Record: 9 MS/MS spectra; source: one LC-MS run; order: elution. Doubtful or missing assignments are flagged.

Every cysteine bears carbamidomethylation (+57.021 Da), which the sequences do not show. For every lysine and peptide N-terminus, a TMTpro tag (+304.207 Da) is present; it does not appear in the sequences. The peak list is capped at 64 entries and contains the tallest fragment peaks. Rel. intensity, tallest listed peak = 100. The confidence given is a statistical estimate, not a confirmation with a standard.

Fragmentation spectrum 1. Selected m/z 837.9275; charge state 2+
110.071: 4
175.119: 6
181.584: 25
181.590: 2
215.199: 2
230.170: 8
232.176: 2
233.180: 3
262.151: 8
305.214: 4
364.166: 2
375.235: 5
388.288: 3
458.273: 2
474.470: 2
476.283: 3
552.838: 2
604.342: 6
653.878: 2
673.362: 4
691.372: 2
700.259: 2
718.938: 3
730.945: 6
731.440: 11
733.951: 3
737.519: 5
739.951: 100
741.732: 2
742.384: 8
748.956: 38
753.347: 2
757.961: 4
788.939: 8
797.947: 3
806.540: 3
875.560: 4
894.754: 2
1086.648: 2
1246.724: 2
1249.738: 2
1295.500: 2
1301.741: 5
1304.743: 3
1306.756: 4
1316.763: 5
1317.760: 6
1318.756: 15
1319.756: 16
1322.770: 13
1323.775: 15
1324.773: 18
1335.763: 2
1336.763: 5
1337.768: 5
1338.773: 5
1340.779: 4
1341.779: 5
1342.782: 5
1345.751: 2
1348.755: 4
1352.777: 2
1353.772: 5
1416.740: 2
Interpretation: KS[Phospho]S[Phospho]QTISR
Match probability: 0.90
Molecular formula: C52[13C]14H119N15[15N]4O26P2 | Explained intensity: 12% | Bond coverage: 6 of 7 | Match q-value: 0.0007 | Protein's organism: Plasmodium falciparum
Assigned peaks: y1 175.119, y2 262.151, y3 375.235, y4 476.283, y5 604.342, b1 737.519, y4-H2O 458.273, y6-H3PO4 673.362, b2-H3PO4 806.540, p-H3PO4++ 788.939, whole tag 305.214

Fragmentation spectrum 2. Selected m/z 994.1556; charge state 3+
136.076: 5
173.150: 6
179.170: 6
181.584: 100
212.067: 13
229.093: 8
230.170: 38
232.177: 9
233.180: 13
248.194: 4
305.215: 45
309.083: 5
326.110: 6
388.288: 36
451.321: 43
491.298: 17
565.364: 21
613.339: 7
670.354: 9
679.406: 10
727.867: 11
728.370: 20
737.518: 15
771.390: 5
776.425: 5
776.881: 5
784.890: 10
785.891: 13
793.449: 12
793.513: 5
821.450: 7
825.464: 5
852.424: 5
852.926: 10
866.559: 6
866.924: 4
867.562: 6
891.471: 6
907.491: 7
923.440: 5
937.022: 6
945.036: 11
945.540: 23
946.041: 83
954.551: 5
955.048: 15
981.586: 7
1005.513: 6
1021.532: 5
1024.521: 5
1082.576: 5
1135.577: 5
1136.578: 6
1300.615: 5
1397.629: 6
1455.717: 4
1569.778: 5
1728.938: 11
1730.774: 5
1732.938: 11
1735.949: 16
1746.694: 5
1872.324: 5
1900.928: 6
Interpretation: KEDNEDDNYNNNNNNNK
Match probability: 0.99
Molecular formula: C103[13C]21H193N31[15N]6O47 | Explained intensity: 30% | Bond coverage: 13 of 16 | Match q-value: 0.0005 | Protein's organism: Plasmodium falciparum
Assigned peaks: y1 451.321, y2 565.364, y3 679.406, y4 793.449, y5 907.491, y6 1021.532, y7 1135.577, b1 737.518, b2 866.559, b3 981.586, b3++ 491.298, b6++ 670.354, b7++ 727.867, b8++ 784.890, b10++ 923.440, y4-NH3 776.425, Imm-Y 136.076, whole tag 305.215, b2 isotope 867.562, y7 isotope 1136.578

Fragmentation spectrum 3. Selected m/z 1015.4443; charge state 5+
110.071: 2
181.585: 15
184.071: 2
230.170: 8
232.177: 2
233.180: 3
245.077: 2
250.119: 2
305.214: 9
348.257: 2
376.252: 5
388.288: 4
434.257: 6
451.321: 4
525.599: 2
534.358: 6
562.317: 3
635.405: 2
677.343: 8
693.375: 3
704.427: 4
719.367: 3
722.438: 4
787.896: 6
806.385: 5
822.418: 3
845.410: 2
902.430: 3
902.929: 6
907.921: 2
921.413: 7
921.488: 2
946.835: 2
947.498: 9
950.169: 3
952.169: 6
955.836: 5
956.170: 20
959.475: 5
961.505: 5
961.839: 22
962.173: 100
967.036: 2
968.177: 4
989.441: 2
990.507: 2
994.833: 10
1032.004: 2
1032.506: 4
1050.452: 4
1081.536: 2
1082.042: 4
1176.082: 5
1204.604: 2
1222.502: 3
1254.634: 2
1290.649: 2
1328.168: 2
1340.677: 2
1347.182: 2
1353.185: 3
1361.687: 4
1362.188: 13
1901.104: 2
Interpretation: EQDEDEGDNDEEDKNS[Phospho]NNNYNLNDHNNNTEEERK
Match probability: 0.55
Next best: EQDEDEGDNDEEDKNSNNNY[Phospho]NLNDHNNNTEEERK (prob. 0.35)
Too few site-determining ions to place the modification firmly.
Protein's organism: Plasmodium falciparum
Assigned peaks, assuming the first: y1 451.321, y9++ 719.367, y10++ 787.896, y10+++ 525.599, y11++ 845.410, y12++ 902.430, b1 434.257, b2 562.317, b3 677.343, b4 806.385, b5 921.413, b6 1050.452, b8 1222.502, Imm-H 110.071, whole tag 305.214, y12++ isotope 902.929

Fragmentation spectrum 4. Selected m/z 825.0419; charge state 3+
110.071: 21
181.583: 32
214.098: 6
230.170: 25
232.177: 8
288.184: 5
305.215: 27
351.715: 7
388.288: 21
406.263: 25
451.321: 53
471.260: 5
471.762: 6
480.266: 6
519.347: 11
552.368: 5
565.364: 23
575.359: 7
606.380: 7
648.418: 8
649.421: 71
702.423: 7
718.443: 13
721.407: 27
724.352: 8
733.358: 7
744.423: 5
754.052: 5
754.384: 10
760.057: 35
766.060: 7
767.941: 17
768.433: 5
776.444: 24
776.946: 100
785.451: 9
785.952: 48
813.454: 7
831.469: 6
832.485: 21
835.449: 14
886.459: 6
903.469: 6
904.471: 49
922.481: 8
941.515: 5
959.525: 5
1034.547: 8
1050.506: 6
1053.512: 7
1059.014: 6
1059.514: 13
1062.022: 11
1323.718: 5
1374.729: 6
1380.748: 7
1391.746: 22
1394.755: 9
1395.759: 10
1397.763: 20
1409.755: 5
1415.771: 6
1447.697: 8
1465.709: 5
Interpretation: NRIS[Phospho]S[Phospho]DEFNDEHNK
Match probability: 0.90
Molecular formula: C85[13C]14H157N25[15N]4O40P2 | Explained intensity: 17% | Bond coverage: 5 of 13 | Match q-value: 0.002 | Protein's organism: Plasmodium falciparum
Assigned peaks: y1 451.321, y2 565.364, y3 702.423, y3++ 351.715, y4 831.469, b2 575.359, b2++ 288.184, y4-H2O 813.454, Imm-H 110.071, whole tag 305.215

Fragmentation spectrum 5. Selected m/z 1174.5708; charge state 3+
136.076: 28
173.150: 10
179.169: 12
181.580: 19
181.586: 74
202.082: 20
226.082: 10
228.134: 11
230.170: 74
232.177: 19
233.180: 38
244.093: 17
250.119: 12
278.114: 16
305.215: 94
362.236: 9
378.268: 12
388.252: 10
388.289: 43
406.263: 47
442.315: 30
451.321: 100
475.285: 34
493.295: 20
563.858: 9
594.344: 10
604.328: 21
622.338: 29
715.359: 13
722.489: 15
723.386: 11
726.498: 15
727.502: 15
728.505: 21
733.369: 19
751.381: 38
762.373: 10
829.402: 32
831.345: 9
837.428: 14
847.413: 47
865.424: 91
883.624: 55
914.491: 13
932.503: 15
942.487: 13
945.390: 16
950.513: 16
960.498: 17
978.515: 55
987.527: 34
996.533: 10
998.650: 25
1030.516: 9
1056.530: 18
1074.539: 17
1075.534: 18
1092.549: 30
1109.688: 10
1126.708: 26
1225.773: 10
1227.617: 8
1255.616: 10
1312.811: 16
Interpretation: TSEENINYNSNNS[Phospho]NENSVQDKK picked at isotope +1
Match probability: 0.90
Molecular formula: C124[13C]21H234N35[15N]6O57P | Explained intensity: 65% | Bond coverage: 14 of 21
Assigned peaks: y1 451.321, y2 883.624, y2++ 442.315, y3 998.650, y4 1126.708, y4++ 563.858, y5 1225.773, y6 1312.811, b1 406.263, b2 493.295, b3 622.338, b4 751.381, b5 865.424, b6 978.515, b7 1092.549, b8 1255.616, y4-NH3 1109.688, b2-H2O 475.285, b3-H2O 604.328, b4-H2O 733.369, b5-H2O 847.413, b6-H2O 960.498, b7-H2O 1074.539, b7-NH3 1075.534, a1 378.268, a3 594.344, a4 723.386, a5 837.428, a6 950.513, a8 1227.617, int NS 202.082, int EN-H2O 226.082, int NI 228.134, int EN 244.093, int NY-CO 250.119, int NY 278.114, Imm-Y 136.076, whole tag 305.215

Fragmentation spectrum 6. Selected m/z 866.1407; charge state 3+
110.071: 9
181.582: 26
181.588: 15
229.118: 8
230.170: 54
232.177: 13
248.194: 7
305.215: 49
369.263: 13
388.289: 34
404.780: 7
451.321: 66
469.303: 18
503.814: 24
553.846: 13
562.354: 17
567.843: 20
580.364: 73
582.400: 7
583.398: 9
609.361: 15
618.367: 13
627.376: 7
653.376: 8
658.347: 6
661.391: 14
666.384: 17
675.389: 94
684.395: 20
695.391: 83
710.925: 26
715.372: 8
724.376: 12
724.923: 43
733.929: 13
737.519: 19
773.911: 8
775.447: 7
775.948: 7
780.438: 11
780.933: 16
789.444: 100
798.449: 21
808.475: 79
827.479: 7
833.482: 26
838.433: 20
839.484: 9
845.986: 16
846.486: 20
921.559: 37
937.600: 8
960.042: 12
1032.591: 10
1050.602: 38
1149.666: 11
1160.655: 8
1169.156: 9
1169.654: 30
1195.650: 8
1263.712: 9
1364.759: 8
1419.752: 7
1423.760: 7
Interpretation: KAES[Phospho]QTNVEILDEK
Match probability: 0.99
Molecular formula: C91[13C]21H190N21[15N]6O39P | Explained intensity: 68% | Bond coverage: 12 of 13 | Protein's organism: Plasmodium falciparum
Assigned peaks: y1 451.321, y2 580.364, y3 695.391, y4 808.475, y5 921.559, y6 1050.602, y7 1149.666, y8 1263.712, y9 1364.759, b1 737.519, b1++ 369.263, b2++ 404.780, b3 937.600, b3++ 469.303, b7++ 724.376, b8++ 773.911, b9++ 838.433, y2-H2O 562.354, y6-H2O 1032.591, b4-H3PO4++ 503.814, b5-H3PO4++ 567.843, b6-H3PO4++ 618.367, b6-H2O++ 658.347, b7-H3PO4++ 675.389, b7-H2O++ 715.372, b8-H3PO4++ 724.923, b9-H3PO4++ 789.444, b10-H3PO4++ 845.986, b12-H3PO4++ 960.042, p-H3PO4+++ 833.482, int VE 229.118, whole tag 305.215, b10-H3PO4++ isotope 846.486

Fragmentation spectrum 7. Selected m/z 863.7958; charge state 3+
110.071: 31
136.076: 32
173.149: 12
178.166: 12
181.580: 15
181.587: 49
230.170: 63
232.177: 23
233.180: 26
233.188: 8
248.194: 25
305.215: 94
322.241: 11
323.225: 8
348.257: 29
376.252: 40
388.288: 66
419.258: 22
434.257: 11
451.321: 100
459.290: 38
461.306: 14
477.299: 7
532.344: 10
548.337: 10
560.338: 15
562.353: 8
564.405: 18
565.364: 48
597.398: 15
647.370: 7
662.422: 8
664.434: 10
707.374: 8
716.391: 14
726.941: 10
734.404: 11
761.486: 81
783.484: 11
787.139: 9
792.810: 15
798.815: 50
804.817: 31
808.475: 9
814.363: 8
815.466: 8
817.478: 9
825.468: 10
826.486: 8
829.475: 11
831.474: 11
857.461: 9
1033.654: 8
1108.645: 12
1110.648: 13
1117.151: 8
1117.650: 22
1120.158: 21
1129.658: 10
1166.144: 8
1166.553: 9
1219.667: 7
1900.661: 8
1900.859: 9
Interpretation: ATTS[Phospho]S[Phospho]ILEEKPVNK
Match probability: 0.55
Next best: ATT[Phospho]SS[Phospho]ILEEKPVNK (prob. 0.35); AT[Phospho]TSS[Phospho]ILEEKPVNK (prob. 0.05)
Too few site-determining ions to place the modification firmly.
Protein's organism: Plasmodium falciparum
Assigned peaks, assuming the first: y1 451.321, y2 565.364, y3 664.434, y4 761.486, y5++ 597.398, b1 376.252, b2 477.299, y2-NH3 548.337, b2-H2O 459.290, b3-H2O 560.338, b4-H3PO4 647.370, b5-H3PO4 814.363, a1 348.257, whole tag 305.215

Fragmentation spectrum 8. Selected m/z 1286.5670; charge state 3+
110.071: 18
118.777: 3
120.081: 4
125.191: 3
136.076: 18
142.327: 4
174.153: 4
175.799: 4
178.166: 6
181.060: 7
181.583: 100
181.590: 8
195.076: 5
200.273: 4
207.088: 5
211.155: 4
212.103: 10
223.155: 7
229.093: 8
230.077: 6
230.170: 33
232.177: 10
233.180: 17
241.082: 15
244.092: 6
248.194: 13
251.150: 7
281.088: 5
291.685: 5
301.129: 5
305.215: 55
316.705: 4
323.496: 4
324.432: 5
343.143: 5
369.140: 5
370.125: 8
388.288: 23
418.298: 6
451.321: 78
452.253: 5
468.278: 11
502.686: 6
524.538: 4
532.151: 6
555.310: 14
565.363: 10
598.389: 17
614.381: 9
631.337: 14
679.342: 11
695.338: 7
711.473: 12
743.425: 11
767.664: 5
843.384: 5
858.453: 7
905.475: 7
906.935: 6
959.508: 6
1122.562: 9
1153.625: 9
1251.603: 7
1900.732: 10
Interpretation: YSEM[Oxidation]NRS[Phospho]TTEIFDNMNCIEYTDEYK
Match probability: 0.30
Next best: YSEM[Oxidation]NRSTT[Phospho]EIFDNMNCIEYTDEYK (prob. 0.25); YSEM[Oxidation]NRST[Phospho]TEIFDNMNCIEYTDEYK (prob. 0.20); YSEMNRS[Phospho]TTEIFDNM[Oxidation]NCIEYTDEYK (prob. 0.15)
Too few site-determining ions to place the modification firmly.
Protein's organism: Plasmodium falciparum
Assigned peaks, assuming the first: y1 451.321, y2 614.381, y3 743.425, y4 858.453, y5 959.508, y6 1122.562, y7 1251.603, b1 468.278, b2 555.310, Imm-F 120.081, Imm-Y 136.076, whole tag 305.215

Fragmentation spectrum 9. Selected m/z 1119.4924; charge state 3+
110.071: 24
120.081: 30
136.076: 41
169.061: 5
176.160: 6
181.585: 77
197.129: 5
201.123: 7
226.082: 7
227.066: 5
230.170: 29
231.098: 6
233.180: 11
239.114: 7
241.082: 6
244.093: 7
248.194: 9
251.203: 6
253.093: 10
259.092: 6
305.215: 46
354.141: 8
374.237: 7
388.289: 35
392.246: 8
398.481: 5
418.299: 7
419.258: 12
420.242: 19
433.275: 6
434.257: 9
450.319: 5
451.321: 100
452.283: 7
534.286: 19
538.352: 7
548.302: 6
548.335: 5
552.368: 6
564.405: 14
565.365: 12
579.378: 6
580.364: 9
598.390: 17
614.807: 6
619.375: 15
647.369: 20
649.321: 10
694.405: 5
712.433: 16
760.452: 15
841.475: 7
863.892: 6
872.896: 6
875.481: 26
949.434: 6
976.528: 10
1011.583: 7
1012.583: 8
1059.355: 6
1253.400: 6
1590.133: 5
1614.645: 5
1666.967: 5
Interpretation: DNLLDTHDS[Phospho]FDS[Phospho]DYENGLENFK
Match probability: 0.65
Next best: DNLLDTHDS[Phospho]FDSDY[Phospho]ENGLENFK (prob. 0.25)
Too few site-determining ions to place the modification firmly.
Protein's organism: Plasmodium falciparum
Assigned peaks, assuming the first: y1 451.321, y2 598.390, y3 712.433, y4 841.475, y6 1011.583, b1 420.242, b2 534.286, b3 647.369, b4 760.452, b5 875.481, b6 976.528, b8++ 614.807, b9-H3PO4++ 649.321, a1 392.246, a3 619.375, int EN-H2O 226.082, int TH 239.114, int EN 244.093, int HD 253.093, int DTH 354.141, Imm-H 110.071, Imm-F 120.081, Imm-Y 136.076, whole tag 305.215, y6 isotope 1012.583

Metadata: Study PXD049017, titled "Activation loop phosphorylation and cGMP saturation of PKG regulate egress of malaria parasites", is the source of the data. The sample was obtained from Plasmodium falciparum 3D7. Proteins were cut into peptides with trypsin. Acquisition: HCD on Orbitrap Eclipse.